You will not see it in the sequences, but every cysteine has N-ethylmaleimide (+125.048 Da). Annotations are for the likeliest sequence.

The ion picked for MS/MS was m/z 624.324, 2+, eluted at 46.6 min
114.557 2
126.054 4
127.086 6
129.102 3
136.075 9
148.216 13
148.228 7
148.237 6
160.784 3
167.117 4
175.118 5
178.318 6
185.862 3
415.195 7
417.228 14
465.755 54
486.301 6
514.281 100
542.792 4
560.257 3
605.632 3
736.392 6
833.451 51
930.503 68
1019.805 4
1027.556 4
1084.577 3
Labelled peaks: 175.118 y1 +R, 486.301 y4 +PTL, 736.392 y6 +SY, 833.451 y7 +P, 417.228 y7++, 930.503 y8 +P, 465.755 y8++, 1027.556 y9 +P, 514.281 y9++, 1084.577 y10 +G, 542.792 y10++, 415.195 b4, 136.075 Imm-Y
Putative peptide: YGPPPSYPTLR (near certain)
PTMs: none
Molecular formula: C59H86N14O16
Matched intensity: 83%
Observed mass: 1246.633 Da
Residues the ladder does not order: S6-Y7, P8-L10

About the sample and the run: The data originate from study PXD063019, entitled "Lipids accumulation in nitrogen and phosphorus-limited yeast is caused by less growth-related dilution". Species in the dataset: Yarrowia lipolytica and Rhodotorula toruloides. Sample details: strain: IFO0880; material: cells; method: label-free data-dependent acquisition, Orbitrap Fusion Lumos. The proteins underwent trypsin digestion. How were the ions fragmented? By HCD.